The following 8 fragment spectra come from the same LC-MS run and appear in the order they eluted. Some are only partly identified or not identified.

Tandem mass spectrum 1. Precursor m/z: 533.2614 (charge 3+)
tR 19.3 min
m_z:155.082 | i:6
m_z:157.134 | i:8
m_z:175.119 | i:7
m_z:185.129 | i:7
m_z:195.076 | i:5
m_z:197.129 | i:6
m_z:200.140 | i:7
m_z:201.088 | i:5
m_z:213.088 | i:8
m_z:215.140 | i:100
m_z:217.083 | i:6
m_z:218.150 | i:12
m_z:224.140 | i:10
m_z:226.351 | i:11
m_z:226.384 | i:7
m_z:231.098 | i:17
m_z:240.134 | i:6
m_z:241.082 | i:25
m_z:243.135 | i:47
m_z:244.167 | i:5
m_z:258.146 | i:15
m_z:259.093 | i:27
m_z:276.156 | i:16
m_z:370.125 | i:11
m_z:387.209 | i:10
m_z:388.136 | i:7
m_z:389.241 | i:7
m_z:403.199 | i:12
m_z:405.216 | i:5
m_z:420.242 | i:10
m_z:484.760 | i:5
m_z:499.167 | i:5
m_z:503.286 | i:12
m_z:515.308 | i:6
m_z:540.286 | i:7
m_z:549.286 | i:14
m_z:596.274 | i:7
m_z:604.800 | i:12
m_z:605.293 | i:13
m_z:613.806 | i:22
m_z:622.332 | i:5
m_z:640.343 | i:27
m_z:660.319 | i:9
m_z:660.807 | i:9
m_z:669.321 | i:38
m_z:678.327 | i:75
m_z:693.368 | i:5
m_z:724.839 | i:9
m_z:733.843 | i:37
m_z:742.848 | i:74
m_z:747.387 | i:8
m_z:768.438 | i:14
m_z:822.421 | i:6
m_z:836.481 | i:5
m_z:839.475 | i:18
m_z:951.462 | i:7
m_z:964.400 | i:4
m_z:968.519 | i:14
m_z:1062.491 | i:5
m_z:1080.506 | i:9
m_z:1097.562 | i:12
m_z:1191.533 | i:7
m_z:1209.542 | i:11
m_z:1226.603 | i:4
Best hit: LEEEEEAKHNLEK, almost certain
Mods: none; Chemical formula: C67H108N18O27; Observed mass: 1596.762 Da; Specificity: one end was not made by the enzyme
Peaks accounted for:
200.140	internal AK
201.088	internal EA
215.140	a2
231.098	internal EE-CO
241.082	internal EE-H2O
243.135	b2
258.146	y2-H2O
259.093	internal EE
276.156	y2
370.125	internal EEE-H2O
388.136	internal EEE
389.241	y3
420.242	y7^2
484.760	y8^2
503.286	y4
549.286	y9^2
596.274	b10-H2O^2
604.800	y10-H2O^2
605.293	y10-NH3^2
613.806	y10^2
622.332	y5-H2O
640.343	y5
669.321	y11-H2O^2
678.327	y11^2
733.843	y12-H2O^2
742.848	y12^2
768.438	y6
839.475	y7
968.519	y8
1097.562	y9
1191.533	b10-H2O
1209.542	b10
1226.603	y10

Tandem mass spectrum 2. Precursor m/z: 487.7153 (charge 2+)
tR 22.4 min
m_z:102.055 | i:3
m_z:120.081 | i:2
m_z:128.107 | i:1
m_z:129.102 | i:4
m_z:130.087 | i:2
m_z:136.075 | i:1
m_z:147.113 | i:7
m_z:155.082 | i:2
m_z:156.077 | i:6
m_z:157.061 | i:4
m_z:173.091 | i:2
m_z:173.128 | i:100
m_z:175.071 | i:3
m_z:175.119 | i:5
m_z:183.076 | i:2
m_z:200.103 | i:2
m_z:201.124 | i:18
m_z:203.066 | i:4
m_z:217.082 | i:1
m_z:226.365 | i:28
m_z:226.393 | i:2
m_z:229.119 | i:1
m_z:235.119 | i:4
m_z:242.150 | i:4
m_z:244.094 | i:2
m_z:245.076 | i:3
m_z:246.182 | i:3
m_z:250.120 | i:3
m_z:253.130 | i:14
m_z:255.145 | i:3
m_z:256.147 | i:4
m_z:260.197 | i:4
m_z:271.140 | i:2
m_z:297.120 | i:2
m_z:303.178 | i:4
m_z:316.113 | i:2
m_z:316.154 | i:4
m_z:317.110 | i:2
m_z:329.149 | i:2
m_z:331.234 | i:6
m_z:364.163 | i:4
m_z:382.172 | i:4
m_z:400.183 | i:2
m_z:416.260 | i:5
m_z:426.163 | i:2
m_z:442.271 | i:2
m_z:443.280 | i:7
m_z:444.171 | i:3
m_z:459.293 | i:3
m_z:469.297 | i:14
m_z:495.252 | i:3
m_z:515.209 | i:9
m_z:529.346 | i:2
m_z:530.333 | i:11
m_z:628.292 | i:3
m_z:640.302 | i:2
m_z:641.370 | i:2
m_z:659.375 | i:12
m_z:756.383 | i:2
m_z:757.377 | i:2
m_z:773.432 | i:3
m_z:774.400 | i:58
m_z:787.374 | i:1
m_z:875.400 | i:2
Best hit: SDNYIEPH, highly likely
Mods: none; Chemical formula: C42H59N11O16; Observed mass: 973.416 Da; Specificity: one end was not made by the enzyme
Peaks accounted for:
102.055	imm. E
136.075	imm. Y
156.077	y1
175.071	a2
203.066	b2
235.119	y2-H2O
253.130	y2
317.110	b3
364.163	y3-H2O
382.172	y3
495.252	y4

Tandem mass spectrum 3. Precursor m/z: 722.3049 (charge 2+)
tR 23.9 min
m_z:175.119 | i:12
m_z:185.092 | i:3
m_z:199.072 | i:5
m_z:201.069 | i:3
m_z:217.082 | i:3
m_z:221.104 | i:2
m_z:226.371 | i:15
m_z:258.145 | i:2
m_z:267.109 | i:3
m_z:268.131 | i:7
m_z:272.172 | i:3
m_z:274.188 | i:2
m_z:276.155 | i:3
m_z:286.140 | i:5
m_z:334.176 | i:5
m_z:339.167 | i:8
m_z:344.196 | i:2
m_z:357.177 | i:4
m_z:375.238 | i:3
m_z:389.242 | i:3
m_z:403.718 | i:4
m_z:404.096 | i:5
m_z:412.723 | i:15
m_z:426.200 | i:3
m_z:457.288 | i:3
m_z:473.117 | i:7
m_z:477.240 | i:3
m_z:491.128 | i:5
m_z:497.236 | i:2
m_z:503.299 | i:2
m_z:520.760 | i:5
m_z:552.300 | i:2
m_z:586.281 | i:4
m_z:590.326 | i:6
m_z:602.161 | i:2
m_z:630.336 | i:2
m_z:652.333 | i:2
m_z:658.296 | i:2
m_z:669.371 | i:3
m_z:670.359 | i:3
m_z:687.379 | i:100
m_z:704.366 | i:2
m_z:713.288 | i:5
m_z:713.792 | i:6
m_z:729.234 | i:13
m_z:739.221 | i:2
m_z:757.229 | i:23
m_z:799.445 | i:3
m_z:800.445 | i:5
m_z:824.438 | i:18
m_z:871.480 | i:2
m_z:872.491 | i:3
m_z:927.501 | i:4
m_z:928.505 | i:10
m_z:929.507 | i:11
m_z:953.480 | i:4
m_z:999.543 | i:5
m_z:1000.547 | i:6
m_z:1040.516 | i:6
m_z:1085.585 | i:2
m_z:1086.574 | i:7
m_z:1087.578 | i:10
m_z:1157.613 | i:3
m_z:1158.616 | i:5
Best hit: C[+39.9949]EMSEHPSQTVR, more likely than not
Observed mass: 1442.595 Da
Peaks accounted for:
175.119	y1
185.092	internal PS
199.072	internal SE-H2O
217.082	internal SE
267.109	internal EH
274.188	y2
344.196	y6^2
375.238	y3
403.718	y7-H2O^2
404.096	b3
412.723	y7^2
473.117	b4-H2O
477.240	y8^2
491.128	b4
503.299	y4
520.760	y9^2
586.281	y10^2
590.326	y5
602.161	b5-H2O
669.371	y6-H2O
670.359	y6-NH3
687.379	y6
713.792	precursor-NH3^2
729.234	a6
739.221	b6-H2O
757.229	b6
824.438	y7
953.480	y8
1040.516	y9

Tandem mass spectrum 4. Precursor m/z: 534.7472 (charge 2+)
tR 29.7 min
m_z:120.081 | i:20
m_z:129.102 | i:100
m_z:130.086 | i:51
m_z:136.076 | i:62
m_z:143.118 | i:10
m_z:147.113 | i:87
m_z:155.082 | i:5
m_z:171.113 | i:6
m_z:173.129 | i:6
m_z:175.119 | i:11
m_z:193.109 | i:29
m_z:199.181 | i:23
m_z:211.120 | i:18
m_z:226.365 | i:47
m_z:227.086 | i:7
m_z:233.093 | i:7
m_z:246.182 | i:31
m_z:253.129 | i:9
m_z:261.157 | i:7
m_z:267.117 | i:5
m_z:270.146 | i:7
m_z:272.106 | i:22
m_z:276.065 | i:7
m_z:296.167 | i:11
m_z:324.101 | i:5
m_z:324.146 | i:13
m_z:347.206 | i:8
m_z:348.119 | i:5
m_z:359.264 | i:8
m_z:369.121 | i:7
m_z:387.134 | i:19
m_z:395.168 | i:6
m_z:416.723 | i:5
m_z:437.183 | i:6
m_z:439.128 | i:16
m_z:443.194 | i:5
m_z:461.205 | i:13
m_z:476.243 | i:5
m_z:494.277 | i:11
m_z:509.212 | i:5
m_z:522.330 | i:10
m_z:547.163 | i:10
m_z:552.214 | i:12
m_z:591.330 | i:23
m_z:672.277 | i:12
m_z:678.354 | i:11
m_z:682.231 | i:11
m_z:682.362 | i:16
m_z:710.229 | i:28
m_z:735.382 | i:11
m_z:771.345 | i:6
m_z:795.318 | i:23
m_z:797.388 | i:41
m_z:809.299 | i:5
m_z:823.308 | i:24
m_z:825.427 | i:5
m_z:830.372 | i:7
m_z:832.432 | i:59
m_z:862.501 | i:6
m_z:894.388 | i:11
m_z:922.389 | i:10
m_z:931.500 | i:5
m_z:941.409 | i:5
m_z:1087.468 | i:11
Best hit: C[+39.9949]KDC[+57.0215]YLVK, more likely than not
Observed mass: 1067.480 Da
Peaks accounted for:
129.102	y1-H2O
130.086	y1-NH3
136.076	imm. Y
147.113	y1
246.182	y2
272.106	b2
359.264	y3
369.121	b3-H2O
387.134	b3
437.183	internal C[+57.0215]YL
439.128	internal DC[+57.0215]Y
522.330	y4
547.163	b4
552.214	internal DC[+57.0215]YL
682.231	a5
682.362	y5
710.229	b5
795.318	a6
797.388	y6
823.308	b6
894.388	a7
922.389	b7

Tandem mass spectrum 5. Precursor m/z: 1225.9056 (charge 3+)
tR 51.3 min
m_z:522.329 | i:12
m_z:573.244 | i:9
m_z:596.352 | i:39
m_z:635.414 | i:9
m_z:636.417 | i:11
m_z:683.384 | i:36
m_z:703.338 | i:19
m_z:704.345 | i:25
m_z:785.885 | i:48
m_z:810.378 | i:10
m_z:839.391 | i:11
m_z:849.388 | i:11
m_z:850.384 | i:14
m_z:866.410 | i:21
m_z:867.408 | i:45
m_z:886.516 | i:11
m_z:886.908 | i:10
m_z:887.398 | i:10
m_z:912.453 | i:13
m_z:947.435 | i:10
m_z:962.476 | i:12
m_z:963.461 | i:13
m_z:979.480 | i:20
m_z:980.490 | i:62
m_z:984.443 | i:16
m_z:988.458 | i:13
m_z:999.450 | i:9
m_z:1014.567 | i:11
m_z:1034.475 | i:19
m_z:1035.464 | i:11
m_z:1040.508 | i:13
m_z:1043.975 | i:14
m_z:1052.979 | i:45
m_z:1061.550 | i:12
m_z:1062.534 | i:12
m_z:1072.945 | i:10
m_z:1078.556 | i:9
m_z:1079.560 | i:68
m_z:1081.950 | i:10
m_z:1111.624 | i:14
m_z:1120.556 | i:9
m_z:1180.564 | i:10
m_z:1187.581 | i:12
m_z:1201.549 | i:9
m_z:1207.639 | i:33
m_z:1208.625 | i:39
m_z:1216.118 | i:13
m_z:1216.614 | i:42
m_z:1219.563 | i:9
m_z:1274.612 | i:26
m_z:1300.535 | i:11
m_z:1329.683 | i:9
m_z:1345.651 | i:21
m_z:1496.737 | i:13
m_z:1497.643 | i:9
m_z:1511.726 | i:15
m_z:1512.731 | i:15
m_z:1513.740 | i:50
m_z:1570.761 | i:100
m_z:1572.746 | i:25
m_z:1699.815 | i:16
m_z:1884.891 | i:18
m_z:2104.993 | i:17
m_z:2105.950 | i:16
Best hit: HPPLYSDHSPLC[+57.0215]ADSLGQEPGAASFQNDSPPQVR picked at isotope +1, highly likely
Mods: carbamidomethylation on C12; Chemical formula: C158H236N46O54S; Observed mass: 3674.695 Da (M+1 peak)
Peaks accounted for:
596.352	y5
683.384	y6
785.885	y15^2
810.378	b7
886.908	b16-H2O^2
912.453	y8
947.435	b8
988.458	b18^2
1034.475	b9
1040.508	y9
1043.975	b19-H2O^2
1052.979	b19^2
1187.581	y10
1219.563	precursor-H2O^3
1274.612	y11
1345.651	y12
1570.761	y15
1699.815	y16
1884.891	y18

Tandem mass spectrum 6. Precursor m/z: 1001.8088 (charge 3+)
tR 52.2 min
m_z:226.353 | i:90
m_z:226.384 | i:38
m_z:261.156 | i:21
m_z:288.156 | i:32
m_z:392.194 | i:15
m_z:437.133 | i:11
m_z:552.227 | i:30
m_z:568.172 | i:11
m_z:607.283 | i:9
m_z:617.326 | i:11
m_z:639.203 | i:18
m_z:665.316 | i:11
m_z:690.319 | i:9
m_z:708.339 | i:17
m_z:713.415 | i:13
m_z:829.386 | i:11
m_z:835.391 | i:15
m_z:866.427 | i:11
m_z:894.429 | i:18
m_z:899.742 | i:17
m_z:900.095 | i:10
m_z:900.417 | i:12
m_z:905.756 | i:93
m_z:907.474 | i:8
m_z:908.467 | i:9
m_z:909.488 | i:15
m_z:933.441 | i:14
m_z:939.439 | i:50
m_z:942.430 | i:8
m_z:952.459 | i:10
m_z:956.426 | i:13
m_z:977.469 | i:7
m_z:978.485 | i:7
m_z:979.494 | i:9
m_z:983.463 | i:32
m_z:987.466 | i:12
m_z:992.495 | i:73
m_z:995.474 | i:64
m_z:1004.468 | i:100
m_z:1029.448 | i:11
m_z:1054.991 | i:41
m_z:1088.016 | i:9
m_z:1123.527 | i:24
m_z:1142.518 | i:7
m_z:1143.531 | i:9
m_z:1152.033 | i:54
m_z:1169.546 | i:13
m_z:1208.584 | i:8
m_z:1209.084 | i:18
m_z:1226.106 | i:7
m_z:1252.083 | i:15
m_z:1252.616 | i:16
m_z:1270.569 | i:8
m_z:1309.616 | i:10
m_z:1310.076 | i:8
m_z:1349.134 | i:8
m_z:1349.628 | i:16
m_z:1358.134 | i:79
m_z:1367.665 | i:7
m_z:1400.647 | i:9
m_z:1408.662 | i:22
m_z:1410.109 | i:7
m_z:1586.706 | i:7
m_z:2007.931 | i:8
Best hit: SVTPDSLGHTPPARGEEELSNYIC[+57.0215]MGGK picked at isotope +1, almost certain
Mods: carbamidomethylation on C24; Chemical formula: C126H200N36O45S2; Observed mass: 3002.405 Da (M+1 peak)
Peaks accounted for:
261.156	y3
288.156	b3
392.194	y4
552.227	y5
607.283	internal PDSLGH
665.316	y6
866.427	b17^2
894.429	b9
905.756	y25^3
939.439	y26^3
942.430	y8
977.469	b10-H2O
978.485	b19-H2O^2
987.466	b19^2
995.474	b10
1004.468	y18^2
1029.448	y9
1054.991	y19^2
1088.016	b21^2
1123.527	y20^2
1142.518	y10
1143.531	y21-NH3^2
1152.033	y21^2
1169.546	b22^2
1208.584	y22^2
1209.084	y22^2 M+1
1226.106	b23^2
1252.083	y23^2
1309.616	y24^2
1349.134	y25-H2O^2
1349.628	y25-NH3^2
1358.134	y25^2
1408.662	y26^2
1586.706	y14
2007.931	y18

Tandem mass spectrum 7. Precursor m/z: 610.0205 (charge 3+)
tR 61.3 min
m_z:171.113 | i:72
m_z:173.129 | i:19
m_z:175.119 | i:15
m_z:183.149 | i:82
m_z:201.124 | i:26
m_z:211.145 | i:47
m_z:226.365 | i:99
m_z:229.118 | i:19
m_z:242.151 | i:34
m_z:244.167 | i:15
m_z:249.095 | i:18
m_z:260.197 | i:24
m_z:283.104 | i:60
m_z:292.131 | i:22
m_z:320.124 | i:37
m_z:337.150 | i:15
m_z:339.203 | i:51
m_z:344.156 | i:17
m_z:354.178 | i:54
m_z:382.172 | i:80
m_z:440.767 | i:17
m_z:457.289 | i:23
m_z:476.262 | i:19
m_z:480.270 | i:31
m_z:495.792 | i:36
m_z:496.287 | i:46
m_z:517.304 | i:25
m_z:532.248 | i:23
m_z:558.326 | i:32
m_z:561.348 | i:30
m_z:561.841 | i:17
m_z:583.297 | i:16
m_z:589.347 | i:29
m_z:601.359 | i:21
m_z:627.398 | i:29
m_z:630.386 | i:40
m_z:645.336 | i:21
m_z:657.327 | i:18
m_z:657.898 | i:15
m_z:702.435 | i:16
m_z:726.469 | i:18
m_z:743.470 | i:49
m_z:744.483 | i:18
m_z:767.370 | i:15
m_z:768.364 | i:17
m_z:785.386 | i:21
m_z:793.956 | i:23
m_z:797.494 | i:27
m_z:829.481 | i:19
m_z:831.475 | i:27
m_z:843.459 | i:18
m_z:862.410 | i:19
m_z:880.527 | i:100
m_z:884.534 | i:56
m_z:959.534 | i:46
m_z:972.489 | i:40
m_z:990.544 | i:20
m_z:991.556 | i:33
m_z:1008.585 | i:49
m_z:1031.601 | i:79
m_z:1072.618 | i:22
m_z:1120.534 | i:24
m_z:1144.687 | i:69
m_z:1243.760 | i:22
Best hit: GLAGGSAAVLFSAVAVGKPR, almost certain
Mods: none; Chemical formula: C82H138N24O23; Observed mass: 1827.040 Da; Specificity: one end was not made by the enzyme
Peaks accounted for:
171.113	b2
175.119	y1
242.151	b3
457.289	y4
627.398	y6
657.898	y13^2
726.469	y7
793.956	y17^2
797.494	y8
829.481	y18^2
884.534	y9
1031.601	y10
1144.687	y11
1243.760	y12

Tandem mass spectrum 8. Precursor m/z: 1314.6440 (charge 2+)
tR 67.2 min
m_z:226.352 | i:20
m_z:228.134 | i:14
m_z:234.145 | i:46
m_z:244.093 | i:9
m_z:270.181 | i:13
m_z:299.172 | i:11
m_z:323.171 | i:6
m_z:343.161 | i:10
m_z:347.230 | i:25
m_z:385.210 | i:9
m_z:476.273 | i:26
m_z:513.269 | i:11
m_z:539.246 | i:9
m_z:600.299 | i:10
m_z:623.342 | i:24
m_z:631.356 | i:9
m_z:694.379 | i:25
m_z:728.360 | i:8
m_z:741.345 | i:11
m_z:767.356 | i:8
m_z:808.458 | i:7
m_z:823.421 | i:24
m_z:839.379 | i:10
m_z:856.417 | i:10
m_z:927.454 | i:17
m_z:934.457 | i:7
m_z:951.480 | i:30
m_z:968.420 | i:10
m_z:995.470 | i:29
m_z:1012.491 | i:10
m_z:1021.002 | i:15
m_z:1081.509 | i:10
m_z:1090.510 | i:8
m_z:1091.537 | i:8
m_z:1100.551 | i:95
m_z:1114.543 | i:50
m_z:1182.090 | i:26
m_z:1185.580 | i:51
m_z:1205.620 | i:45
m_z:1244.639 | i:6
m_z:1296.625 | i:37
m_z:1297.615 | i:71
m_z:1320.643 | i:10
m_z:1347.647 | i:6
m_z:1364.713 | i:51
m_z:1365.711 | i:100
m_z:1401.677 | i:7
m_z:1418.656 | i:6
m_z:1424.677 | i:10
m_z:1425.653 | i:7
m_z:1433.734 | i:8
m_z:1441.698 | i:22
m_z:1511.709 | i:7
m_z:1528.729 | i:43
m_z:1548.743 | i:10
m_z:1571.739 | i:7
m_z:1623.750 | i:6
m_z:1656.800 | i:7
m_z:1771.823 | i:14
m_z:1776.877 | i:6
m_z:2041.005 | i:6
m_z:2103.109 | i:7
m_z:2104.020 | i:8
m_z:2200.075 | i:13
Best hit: VQAEPPQTDIDLDPNADLAYNSLK picked at isotope +1, highly likely
Mods: none; Chemical formula: C114H179N29O42; Observed mass: 2627.273 Da (M+1 peak)
Peaks accounted for:
228.134	b2
299.172	b3
323.171	internal PPQ
347.230	y3
539.246	internal PPQTD
808.458	y7
1091.537	y10-NH3
1100.551	y20^2
1205.620	y11
1320.643	y12
1433.734	y13
1548.743	y14
1776.877	y16
2200.075	y20

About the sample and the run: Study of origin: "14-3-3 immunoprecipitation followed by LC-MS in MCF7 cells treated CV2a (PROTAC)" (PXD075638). Species sampled: Homo sapiens. The study tests whether a molecular glue-based PROTAC (CV2a), linking a 14-3-3/ERα stabilizer to a VHL ligand, stabilizes the 14-3-3/ERα complex in cells. MCF7 cells were treated with vehicle (DMSO) or 10 µM CV2a for 6 or 24 h, and endogenous 14-3-3 was immunoprecipitated and its interactors were profiled by label-free LC-MS/MS. Experimental condition: strain: MCF7; material: cells; extract: pan-14-3-3 immunoprecipitation. The proteins underwent trypsin digestion. Run on Orbitrap Exploris 480, fragmented with HCD.